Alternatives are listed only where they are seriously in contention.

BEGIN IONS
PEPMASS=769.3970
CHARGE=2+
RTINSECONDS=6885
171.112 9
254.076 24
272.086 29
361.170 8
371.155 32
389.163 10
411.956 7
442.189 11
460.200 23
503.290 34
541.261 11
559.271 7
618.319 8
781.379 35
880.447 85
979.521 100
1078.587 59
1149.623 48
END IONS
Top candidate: DSSVAVVVYDITNR
P(correct): 99%
Modifications: none | Chemical formula: C66H108N18O24 | Calculated monoisotopic mass: 1536.7784 Da | Mass error: +0.7 ppm | Explained intensity: 94% | Backbone bonds with an ion: 7 of 13 | Protein match: Uncharacterized protein (CHLRE_01g047550v5, A8HN42) | Location: 83-96 | Organism: Chlamydomonas reinhardtii | Precursor neutral mass: 1536.779 Da | Residues the ladder does not order: D1-V4, I11-R14
Peaks accounted for: 171.112: int(VA) | 272.086: b(3)-H2O | 361.170: a(4) | 371.155: b(4)-H2O | 389.163: b(4) | 442.189: b(5)-H2O | 460.200: b(5) | 503.290: y(4) | 541.261: b(6)-H2O | 559.271: b(6) | 618.319: y(5) | 781.379: y(6) | 880.447: y(7) | 979.521: y(8) | 1078.587: y(9) | 1149.623: y(10)

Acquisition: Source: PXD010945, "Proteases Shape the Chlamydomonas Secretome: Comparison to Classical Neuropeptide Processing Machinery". Sample species: Chlamydomonas reinhardtii. Sample conditions: material: soluble secretome of mating gametes; extract: SDS-PAGE gel slice, tryptic digest. Digestion protease: trypsin. Analysis was carried out on Orbitrap Fusion.